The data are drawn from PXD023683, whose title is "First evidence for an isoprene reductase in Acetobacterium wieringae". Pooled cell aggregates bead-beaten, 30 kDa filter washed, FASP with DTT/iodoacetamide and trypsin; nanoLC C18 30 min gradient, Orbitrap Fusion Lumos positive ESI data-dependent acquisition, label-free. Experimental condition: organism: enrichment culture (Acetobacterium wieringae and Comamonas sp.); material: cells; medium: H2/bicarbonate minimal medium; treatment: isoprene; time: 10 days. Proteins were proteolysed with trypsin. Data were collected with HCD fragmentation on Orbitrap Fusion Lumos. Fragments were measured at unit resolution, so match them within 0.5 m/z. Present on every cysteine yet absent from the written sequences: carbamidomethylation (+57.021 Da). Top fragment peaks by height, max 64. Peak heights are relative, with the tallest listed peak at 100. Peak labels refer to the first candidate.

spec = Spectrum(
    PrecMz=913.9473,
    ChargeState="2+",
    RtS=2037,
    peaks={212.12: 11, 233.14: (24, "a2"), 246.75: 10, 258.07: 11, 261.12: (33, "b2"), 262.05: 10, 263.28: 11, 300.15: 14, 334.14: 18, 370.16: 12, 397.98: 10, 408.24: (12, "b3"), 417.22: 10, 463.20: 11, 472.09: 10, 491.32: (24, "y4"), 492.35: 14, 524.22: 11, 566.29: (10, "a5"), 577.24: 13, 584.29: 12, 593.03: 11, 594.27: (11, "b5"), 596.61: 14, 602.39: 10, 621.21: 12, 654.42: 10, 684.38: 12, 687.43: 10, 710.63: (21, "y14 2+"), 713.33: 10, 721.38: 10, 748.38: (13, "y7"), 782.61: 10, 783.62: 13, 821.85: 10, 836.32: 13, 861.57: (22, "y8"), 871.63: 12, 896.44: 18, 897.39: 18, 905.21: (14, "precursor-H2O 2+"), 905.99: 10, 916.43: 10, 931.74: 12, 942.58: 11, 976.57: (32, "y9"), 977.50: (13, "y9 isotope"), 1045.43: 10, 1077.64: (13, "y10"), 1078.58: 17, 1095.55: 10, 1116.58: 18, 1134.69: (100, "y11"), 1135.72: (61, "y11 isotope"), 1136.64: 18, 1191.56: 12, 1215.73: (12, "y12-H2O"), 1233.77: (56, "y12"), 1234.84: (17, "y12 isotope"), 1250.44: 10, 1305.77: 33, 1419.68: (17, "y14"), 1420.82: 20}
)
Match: MEFDAVGTDLGSISEKK
Estimated probability: 0.99
Alternatives: none close
Modified residues: none | Chemical formula: C78H127N19O29S | Calculated monoisotopic mass: 1825.8768 Da | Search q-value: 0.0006